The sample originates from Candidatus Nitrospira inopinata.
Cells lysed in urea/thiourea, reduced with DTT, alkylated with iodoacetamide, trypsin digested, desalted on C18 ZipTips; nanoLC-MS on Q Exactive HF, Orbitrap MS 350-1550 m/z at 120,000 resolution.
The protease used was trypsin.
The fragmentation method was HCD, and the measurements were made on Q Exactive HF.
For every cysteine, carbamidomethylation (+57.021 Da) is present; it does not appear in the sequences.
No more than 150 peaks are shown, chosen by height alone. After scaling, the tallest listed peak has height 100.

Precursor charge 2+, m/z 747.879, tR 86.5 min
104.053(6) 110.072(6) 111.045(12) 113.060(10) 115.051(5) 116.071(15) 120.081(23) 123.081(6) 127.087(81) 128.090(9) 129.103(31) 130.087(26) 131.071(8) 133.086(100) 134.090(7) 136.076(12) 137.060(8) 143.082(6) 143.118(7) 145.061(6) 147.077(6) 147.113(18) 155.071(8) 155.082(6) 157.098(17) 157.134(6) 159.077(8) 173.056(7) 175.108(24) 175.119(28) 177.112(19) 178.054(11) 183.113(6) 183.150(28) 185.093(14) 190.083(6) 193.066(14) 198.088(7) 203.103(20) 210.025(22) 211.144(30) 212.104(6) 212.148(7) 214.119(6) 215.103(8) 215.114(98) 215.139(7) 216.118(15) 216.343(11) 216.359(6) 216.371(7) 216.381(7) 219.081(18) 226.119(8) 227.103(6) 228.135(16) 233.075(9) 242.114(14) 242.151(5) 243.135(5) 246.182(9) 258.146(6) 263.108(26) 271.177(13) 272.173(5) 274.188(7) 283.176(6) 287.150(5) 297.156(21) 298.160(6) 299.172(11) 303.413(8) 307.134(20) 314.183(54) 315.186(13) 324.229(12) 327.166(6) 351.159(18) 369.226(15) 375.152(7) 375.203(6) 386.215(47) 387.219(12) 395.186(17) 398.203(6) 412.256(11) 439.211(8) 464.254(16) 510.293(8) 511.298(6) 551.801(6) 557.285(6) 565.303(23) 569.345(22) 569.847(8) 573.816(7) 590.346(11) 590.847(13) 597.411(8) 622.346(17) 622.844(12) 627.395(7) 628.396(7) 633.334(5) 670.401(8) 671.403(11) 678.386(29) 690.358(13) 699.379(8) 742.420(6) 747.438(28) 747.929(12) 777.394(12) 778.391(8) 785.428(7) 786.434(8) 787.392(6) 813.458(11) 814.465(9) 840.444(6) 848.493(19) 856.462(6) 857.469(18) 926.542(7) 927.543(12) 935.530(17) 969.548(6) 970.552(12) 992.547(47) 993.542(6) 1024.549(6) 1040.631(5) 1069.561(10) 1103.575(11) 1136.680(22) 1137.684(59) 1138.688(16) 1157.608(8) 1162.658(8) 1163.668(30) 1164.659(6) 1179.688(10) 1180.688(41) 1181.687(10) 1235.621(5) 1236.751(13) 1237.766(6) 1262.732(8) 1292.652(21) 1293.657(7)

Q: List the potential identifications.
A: TTGDQGSGILTSMVK
How sure: 99%
Next best: none close

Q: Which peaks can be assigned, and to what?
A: 147.113: y1+ | 246.182: y2+ | 464.254: y4+ | 565.303: y5+ | 678.386: y6+ | 848.493: y8+ | 935.530: y9+ | 992.547: y10+ | 1235.621: y12+ | 1292.652: y13+ | 203.103: b2+ | 375.152: b4+ | 129.103: y1-H2O+ | 130.087: y1-NH3+ | 1103.575: y11-NH3+ | 551.801: y11-H2O++ | 185.093: b2-H2O+ | 242.114: b3-H2O+ | 175.108: a2+ | 104.053: immonium M | 993.542: y10+ isotope | 1293.657: y13+ isotope